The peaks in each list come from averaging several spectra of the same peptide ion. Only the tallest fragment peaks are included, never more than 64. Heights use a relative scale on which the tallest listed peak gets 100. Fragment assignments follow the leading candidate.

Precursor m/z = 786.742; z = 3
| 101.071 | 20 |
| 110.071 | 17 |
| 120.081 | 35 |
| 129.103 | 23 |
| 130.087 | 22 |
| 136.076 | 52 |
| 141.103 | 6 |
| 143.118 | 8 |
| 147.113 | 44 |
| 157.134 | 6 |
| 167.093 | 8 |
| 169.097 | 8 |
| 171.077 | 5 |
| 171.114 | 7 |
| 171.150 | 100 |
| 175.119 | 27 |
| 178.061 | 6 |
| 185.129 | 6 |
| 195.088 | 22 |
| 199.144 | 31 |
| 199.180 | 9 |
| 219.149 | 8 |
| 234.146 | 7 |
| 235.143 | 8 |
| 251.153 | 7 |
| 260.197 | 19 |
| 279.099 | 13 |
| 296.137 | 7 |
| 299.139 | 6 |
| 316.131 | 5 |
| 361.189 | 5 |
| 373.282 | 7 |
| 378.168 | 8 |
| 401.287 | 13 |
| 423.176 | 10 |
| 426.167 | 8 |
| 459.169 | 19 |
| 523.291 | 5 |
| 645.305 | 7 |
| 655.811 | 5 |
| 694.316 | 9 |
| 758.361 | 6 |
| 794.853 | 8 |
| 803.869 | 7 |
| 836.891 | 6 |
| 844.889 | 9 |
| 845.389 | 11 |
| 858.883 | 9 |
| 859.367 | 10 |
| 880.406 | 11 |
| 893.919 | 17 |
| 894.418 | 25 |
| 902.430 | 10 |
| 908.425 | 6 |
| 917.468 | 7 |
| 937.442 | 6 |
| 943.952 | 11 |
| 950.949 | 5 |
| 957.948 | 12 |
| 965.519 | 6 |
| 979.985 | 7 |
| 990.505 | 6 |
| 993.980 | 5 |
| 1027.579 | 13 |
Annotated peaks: 147.113 = y1 +K, 260.197 = y2 +I, 373.282 = y3 +L, 199.144 = b2 +VV, 129.103 = y1-H2O, 130.087 = y1-NH3, 990.505 = y18-NH3^2+, 171.150 = a2, 361.189 = internal FVN, 378.168 = internal VYD, 426.167 = internal YDF, 101.071 = imm(Q), 120.081 = imm(F), 136.076 = imm(Y)
Call: VVYDFVNVIQGDATLNQALIK, carrying a potassium ion in place of a proton (+37.956 Da) at an undetermined site
Confidence: low

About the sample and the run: The analysed material came from Escherichia coli. The spectra were recorded with HCD fragmentation.